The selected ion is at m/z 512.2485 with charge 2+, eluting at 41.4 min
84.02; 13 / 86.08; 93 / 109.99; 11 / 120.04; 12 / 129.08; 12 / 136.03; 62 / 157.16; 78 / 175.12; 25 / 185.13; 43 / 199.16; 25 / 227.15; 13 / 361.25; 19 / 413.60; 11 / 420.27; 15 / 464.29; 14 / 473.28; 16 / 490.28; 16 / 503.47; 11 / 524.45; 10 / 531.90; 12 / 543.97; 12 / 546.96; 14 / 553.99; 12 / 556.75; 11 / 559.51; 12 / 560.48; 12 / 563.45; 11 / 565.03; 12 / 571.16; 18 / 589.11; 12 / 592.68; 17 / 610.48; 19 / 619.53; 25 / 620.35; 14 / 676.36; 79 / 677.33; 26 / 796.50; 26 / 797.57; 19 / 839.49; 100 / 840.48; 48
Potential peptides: {"ALYGEEWR": "confident"}
Mods: none | Bonds covered: 5 of 7 | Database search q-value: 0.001 | Source protein: Formin FRM1 (FRM1, S8F5G6) | Position in protein: 1080-1087 | Order not shown by the fragments: A1-L2, G4-E5
Identified fragments:
- y6, 839.49
- imm(L/I), 86.08
- y5, 676.36
- a2 or y1-H2O, 157.16
- imm(Y), 136.03
- y6 iso1, 840.48
- b2, 185.13
- y5 iso1, 677.33
- y1, 175.12
- y2, 361.25
- y3, 490.28
- y3-NH3, 473.28
- y6^2, 420.27
- prec-H2O^2, 503.47

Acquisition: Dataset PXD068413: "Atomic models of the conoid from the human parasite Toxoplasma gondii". The sample was taken from Toxoplasma gondii. Proteolytic enzyme: trypsin. Instrument: Orbitrap Eclipse. Fragment tolerance: 0.5 m/z.